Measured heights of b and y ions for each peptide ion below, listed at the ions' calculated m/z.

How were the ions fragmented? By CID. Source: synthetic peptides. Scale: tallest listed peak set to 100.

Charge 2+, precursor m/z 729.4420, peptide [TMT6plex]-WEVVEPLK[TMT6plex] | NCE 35
376.276	26	y1
416.250	15	b1
489.360	4	y2
545.292	52	b2
586.413	100	y3
644.361	48	b3
743.429	31	b4
814.524	34	y5
872.472	71	b5
913.592	29	y6
969.524	3	b6
1042.635	21	y7
1082.608	8	b7

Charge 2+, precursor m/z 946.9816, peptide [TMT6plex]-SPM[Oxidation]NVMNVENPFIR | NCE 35
317.202	33	b1
532.324	33	y4
646.367	100	y5
775.410	33	y6
905.442	100	b6
1119.562	67	y9
1247.596	67	b9
1576.761	33	y13

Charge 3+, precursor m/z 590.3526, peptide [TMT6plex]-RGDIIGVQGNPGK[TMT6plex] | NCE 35
265.679	25	y3(2+)
279.664	19	b3(2+)
336.206	2	b4(2+)
376.276	9	y1
392.748	5	b5(2+)
415.240	2	y6(2+)
421.258	9	b6(2+)
433.297	21	y2
470.793	11	b7(2+)
530.350	100	y3
534.822	58	b8(2+)
549.827	2	y9(2+)
558.320	5	b3
563.333	32	b9(2+)
606.369	16	y10(2+)
620.354	82	b10(2+)
644.393	9	y4
668.880	8	b11(2+)
671.404	2	b4
697.391	4	b12(2+)
701.414	26	y5
784.488	5	b5
829.473	5	y6
841.509	6	b6
940.578	7	b7
985.563	2	y8
1068.636	4	b8
1125.658	2	b9
1211.731	4	y10
1239.701	5	b10

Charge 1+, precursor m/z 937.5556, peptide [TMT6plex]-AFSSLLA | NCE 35
301.207	5	b1
448.276	9	b2
535.308	10	b3
622.340	30	b4
637.356	1	y6
735.424	78	b5
848.508	100	b6

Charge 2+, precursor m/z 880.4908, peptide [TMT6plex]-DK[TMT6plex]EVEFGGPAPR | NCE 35
345.197	3	b1
440.262	2	y4
497.283	2	y5
554.305	4	y6
603.842	1	b6(2+)
632.353	2	b7(2+)
660.864	6	b8(2+)
701.373	30	y7
702.455	9	b2
708.396	100	y11(2+)
709.390	8	b9(2+)
744.909	13	b10(2+)
793.435	4	b11(2+)
830.416	14	y8
831.498	12	b3
929.484	13	y9
930.566	7	b4
1058.526	6	y10
1059.609	25	b5
1206.677	4	b6
1263.698	5	b7
1320.720	5	b8
1415.784	7	y11
1488.810	8	b10
1585.863	3	b11

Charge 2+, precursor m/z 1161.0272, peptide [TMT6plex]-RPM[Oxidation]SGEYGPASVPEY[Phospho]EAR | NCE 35
375.199	2	y3
386.271	28	b1
483.324	2	b2
599.761	4	y10(2+)
618.228	24	y4
628.271	1	y11(2+)
630.359	6	b3
646.319	2	b10(2+)
689.835	3	b11(2+)
717.392	3	b4
739.369	1	b12(2+)
747.271	7	y5
774.413	5	b5
802.835	1	y14(2+)
844.324	100	y6
846.351	4	y15(2+)
852.417	2	b14(2+)
903.456	34	b6
943.392	20	y7
968.395	2	y17(2+)
973.931	4	b15(2+)
1030.424	26	y8
1038.453	6	b16(2+)
1066.519	34	b7
1073.971	12	b17(2+)
1101.461	12	y9
1123.540	20	b8
1198.514	19	y10
1220.593	4	b9
1255.535	25	y11
1291.630	12	b10
1378.662	12	b11
1418.599	38	y12
1477.731	66	b12
1547.641	2	y13
1574.783	3	b13
1604.663	9	y14
1691.695	8	y15
1703.826	15	b14
1838.730	8	y16
1935.783	36	y17
1946.856	2	b15

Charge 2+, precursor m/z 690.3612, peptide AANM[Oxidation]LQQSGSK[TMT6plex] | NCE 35
376.276	100	y1
404.160	10	b4
432.243	8	y6(2+)
463.308	23	y2
517.244	15	b5
520.329	85	y3
562.303	8	y8(2+)
607.361	87	y4
619.324	77	y9(2+)
645.302	44	b6
654.843	23	y10(2+)
735.420	40	y5
773.361	37	b7
860.393	40	b8
863.478	48	y6
917.415	12	b9
976.562	25	y7
1004.447	10	b10
1123.598	6	y8

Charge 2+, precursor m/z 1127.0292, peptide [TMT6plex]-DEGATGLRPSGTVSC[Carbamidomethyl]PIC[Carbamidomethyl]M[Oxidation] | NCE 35
345.197	14	b1
474.240	14	b2
531.261	7	b3
536.221	14	y4
602.298	7	b4
703.346	7	b5
735.891	7	b13(2+)
760.367	7	b6
783.283	14	y6
859.422	36	b15(2+)
873.452	14	b7
907.949	14	b16(2+)
964.491	79	b17(2+)
1029.553	29	b8
1044.506	100	b18(2+)
1224.506	14	y11
1380.607	7	y12
1470.775	50	b13
1557.807	14	b14
1717.838	14	b15
1908.861	7	y18
1927.974	14	b17

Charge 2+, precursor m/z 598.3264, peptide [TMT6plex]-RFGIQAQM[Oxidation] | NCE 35
294.112	4	y2
352.226	2	b4(2+)
365.149	5	y3
386.271	9	b1
416.256	12	b5(2+)
451.774	13	b6(2+)
493.208	4	y4
515.803	100	b7(2+)
533.340	5	b2
606.292	1	y5
663.313	2	y6
703.445	11	b4
810.381	4	y7
831.504	14	b5
902.541	15	b6
1030.599	15	b7

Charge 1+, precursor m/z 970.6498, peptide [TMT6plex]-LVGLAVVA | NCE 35
343.254	7	b1
442.323	10	b2
499.344	8	b3
529.334	2	y6
612.428	26	b4
628.403	2	y7
683.465	55	b5
782.534	100	b6
881.602	84	b7